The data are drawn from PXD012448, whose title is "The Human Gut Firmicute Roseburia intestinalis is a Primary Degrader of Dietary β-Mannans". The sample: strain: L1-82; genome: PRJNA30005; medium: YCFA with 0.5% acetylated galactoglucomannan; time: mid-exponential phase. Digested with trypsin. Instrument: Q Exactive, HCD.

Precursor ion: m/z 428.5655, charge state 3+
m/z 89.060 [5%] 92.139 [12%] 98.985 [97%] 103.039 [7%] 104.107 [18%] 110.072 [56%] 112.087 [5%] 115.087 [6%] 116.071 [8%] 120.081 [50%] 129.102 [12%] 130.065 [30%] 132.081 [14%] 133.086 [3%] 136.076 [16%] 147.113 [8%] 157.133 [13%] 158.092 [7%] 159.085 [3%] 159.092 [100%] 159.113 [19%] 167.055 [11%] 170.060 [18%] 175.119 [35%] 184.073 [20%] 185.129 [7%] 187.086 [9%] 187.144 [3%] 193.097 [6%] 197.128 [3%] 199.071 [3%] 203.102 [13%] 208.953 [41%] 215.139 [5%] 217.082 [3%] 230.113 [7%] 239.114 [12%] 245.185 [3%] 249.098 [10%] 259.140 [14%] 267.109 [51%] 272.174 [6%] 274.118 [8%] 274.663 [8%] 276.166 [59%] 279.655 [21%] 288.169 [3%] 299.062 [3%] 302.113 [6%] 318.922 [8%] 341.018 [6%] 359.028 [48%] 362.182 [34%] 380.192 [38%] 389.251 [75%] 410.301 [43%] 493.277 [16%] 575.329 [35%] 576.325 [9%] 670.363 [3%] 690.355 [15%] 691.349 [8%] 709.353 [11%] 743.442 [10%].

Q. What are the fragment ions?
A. {"175.119": "y1+", "276.166": "y2+", "389.251": "y3+", "575.329": "y4+", "288.169": "y4++", "690.355": "y5+", "267.109": "b2+", "380.192": "b3+", "493.277": "b4+", "709.353": "b6+", "158.092": "y1-NH3+", "259.140": "y2-NH3+", "279.655": "y4-NH3++", "249.098": "b2-H2O+", "362.182": "b3-H2O+", "239.114": "a2+", "187.144": "internal LT-CO", "197.128": "internal LT-H2O", "199.071": "internal TD-H2O", "215.139": "internal LT", "217.082": "internal TD", "274.118": "internal DW-CO", "302.113": "internal DW", "110.072": "imm. H", "112.087": "imm. R-NH3", "159.092": "imm. W"}

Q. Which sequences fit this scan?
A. HELLTDWLTR
P(correct): 99%
Other possibilities: n/a

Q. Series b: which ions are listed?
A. b2, b3, b4 and b6.